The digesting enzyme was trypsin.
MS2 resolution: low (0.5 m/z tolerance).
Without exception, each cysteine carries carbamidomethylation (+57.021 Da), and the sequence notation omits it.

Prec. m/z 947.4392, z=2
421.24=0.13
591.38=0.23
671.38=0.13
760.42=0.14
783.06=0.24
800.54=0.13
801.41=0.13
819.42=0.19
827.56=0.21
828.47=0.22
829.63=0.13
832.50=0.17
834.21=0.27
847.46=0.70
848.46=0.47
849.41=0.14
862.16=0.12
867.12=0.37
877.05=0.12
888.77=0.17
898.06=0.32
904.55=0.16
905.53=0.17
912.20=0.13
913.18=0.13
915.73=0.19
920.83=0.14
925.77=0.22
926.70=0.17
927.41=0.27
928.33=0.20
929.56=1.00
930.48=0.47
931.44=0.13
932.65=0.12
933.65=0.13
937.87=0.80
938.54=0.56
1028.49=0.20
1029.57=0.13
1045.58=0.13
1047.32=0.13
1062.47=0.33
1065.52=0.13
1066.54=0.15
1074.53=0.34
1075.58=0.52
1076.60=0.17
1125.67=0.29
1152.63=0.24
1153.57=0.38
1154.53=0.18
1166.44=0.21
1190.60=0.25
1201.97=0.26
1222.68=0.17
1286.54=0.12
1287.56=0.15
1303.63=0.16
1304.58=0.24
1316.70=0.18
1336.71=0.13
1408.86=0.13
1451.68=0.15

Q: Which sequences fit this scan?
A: SIELFNQNNNEGLDMR - secure, 99%

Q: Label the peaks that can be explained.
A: 421.24 (y3) | 591.38 (y5) | 783.06 (y13(2+)) | 832.50 (b7) | 834.21 (y7) | 847.46 (y14(2+)) | 938.54 (precursor-H2O(2+)) | 1062.47 (y9) | 1190.60 (y10) | 1286.54 (b11-NH3 or y11-H2O) | 1287.56 (y11-NH3) | 1303.63 (b11) | 1304.58 (y11) | 1451.68 (y12)